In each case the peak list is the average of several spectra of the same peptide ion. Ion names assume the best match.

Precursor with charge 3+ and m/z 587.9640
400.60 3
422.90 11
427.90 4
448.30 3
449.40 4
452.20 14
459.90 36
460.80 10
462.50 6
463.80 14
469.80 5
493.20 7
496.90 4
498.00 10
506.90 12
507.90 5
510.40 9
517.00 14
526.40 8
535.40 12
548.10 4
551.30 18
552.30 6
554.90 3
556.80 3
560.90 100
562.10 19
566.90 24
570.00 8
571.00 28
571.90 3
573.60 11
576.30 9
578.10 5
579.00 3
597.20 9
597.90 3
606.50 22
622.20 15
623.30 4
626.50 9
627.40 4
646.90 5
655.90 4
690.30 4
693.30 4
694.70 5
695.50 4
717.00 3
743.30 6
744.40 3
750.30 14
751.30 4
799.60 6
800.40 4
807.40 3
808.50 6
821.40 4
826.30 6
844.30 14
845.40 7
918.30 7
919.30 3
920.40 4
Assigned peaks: y4 at 452.20, y5 +V at 551.30, y6 +A at 622.20, y7 +A at 693.30, y8 +G at 750.30, y9 +A at 821.40, y10++ +P at 459.90, y11++ +T at 510.40, b4 at 493.20, b6 +IH at 743.30, b7 +T at 844.30, b7++ at 422.90, b9++ +PA at 506.90, b10++ +G at 535.40, b11++ +A at 571.00, b12++ +A at 606.50, b10-H2O++ at 526.40, y5 iso1 at 552.30, y6 iso1 at 623.30, b6 iso1 at 744.40, y8 iso1 at 751.30, b7 iso1 at 845.40
Candidate peptides:
#1 C(pyrocam)IVHIHTPAGAAVSAM(ox)K, very high
Organism: Rattus norvegicus
Order taken from the database: C1-H4, I5-H6, S14-K17

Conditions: This sample is of Rattus norvegicus origin. Fragment ions were generated by CID. Low-resolution MS/MS; allow 0.5 m/z on fragment masses.